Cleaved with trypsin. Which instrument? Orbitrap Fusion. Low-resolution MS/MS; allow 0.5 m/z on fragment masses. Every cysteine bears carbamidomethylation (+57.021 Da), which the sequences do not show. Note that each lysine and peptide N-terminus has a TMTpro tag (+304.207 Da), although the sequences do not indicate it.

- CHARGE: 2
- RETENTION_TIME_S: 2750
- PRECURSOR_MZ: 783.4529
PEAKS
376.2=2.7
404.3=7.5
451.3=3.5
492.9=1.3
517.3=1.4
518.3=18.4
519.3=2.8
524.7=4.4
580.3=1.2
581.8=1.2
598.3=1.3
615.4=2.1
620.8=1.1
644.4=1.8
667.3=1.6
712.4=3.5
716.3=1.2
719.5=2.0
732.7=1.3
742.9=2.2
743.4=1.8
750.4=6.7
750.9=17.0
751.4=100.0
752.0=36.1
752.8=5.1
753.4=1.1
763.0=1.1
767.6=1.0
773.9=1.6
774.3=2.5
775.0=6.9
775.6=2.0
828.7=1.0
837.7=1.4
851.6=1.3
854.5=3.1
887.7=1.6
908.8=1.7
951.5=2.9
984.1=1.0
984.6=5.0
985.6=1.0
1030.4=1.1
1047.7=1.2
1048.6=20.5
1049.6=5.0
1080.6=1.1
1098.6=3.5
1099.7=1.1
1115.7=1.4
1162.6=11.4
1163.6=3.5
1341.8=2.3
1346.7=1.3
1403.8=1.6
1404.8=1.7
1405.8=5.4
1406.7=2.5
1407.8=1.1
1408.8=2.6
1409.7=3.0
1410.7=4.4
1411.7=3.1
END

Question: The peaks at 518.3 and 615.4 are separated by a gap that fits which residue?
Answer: The gap amounts to 97.1; the matching residue is proline (P) at residue mass 97.1.

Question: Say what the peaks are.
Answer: a1 = 376.2, b1 = 404.3, y1 = 451.3, b2 = 518.3, b2 M+1 = 519.3, y7^2+ = 524.7, b3 = 615.4, precursor-H2O^2+ = 774.3, y7 = 1048.6, y7 M+1 = 1049.6, b8-NH3 = 1098.6, b8-NH3 M+1 = 1099.7, y8 = 1162.6, y8 M+1 = 1163.6

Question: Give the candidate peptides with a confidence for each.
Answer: VNPPAANM(+15.99)K [0.99]

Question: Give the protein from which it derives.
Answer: GLIPR1 like 1 (GLIPR1L1, F7BL97), residues 46 to 54; it is shared, with other genes numbering 1.

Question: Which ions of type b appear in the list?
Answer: b1, b2 and b3.

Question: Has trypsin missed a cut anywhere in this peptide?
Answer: Count: 0.